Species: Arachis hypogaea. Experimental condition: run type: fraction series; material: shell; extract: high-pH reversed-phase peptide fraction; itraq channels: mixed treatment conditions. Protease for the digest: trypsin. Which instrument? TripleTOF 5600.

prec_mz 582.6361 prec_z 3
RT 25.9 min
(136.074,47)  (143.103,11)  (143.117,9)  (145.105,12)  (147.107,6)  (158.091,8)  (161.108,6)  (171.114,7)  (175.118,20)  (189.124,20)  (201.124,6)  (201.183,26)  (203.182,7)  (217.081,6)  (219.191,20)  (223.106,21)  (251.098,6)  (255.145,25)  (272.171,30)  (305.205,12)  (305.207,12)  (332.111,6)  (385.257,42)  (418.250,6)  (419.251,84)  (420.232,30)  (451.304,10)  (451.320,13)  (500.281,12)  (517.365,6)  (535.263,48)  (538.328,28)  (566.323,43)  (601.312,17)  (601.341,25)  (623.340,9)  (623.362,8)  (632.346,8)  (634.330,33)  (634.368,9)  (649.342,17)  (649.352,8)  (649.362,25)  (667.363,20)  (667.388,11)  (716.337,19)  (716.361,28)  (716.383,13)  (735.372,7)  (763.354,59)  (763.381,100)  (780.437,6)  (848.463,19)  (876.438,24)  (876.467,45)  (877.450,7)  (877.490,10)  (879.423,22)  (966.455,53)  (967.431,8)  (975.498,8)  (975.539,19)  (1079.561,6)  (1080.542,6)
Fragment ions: y1+ 175.12 | y2+ 272.17 | y3+ 385.26 | y4+ 500.28 | y5+ 601.34 | y6+ 716.36 | y7+ 879.42 | y8+ 966.46 | b1+ 419.25 | b2+ 566.32 | b3+ 667.36 | y1-NH3+ 158.09 | y2-NH3+ 255.15 | b3-H2O+ 649.36 | a2+ 538.33 | DTD internal 332.11 | immonium Y 136.07
Candidates, best first:
- (itraq8)-NFTLSYDTDIPR - 99%
Elemental formula: C71[13C]7H120N19[15N]O25 | Theoretical neutral mass: 1744.8939 Da | Precursor mass error: -4.2 ppm | Intensity explained: 40% | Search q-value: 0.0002 | Precursor neutral mass: 1744.886 Da | Order not shown by the fragments: none